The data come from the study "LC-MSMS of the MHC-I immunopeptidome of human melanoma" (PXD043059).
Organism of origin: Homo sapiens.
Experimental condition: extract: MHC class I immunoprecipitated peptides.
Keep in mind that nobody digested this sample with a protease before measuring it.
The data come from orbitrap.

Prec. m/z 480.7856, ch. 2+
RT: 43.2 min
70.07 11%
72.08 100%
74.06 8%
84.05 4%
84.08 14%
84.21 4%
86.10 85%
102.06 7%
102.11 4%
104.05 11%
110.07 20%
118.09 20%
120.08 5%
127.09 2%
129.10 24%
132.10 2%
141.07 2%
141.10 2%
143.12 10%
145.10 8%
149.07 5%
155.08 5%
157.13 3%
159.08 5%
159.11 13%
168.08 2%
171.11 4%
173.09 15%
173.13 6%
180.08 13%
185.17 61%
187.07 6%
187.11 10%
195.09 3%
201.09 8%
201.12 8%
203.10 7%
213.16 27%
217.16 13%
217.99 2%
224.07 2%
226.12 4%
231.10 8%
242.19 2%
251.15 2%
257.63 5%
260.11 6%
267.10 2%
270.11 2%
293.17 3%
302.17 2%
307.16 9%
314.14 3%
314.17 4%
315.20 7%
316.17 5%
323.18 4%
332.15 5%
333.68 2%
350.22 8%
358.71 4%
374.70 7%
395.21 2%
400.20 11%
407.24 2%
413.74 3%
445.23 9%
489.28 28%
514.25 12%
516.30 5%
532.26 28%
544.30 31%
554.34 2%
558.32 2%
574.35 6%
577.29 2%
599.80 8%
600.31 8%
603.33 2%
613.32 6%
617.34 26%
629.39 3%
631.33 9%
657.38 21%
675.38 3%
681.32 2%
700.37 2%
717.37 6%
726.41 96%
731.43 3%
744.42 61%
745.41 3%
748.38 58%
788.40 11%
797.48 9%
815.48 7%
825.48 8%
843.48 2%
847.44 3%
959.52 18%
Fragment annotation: 72.08 (Imm-V), 86.10 (Imm-L/I), 110.07 (Imm-H), 118.09 (y1), 159.11 (internal SV-CO), 173.13 (internal IS-CO), 185.17 (a2), 187.11 (internal SV), 195.09 (internal HG), 201.12 (internal IS), 213.16 (b2), 217.16 (y2), 251.15 (internal LH), 332.15 (internal HGH), 350.22 (b3), 374.70 (y7++), 395.21 (internal GHIS), 407.24 (b4), 445.23 (internal LHGH), 544.30 (b5), 554.34 (y5), 629.39 (a6), 657.38 (b6), 726.41 (b7-H2O), 744.42 (b7), 815.48 (a8), 825.48 (b8-H2O), 843.48 (b8)
Leading candidate: VLHGHISVV
Estimated confidence: near certain
Alternative assignments: -
Monoisotopic mass: 959.5553 Da
Error: +1.5 ppm
Bond coverage: 7 of 8
Precursor neutral mass: 959.557 Da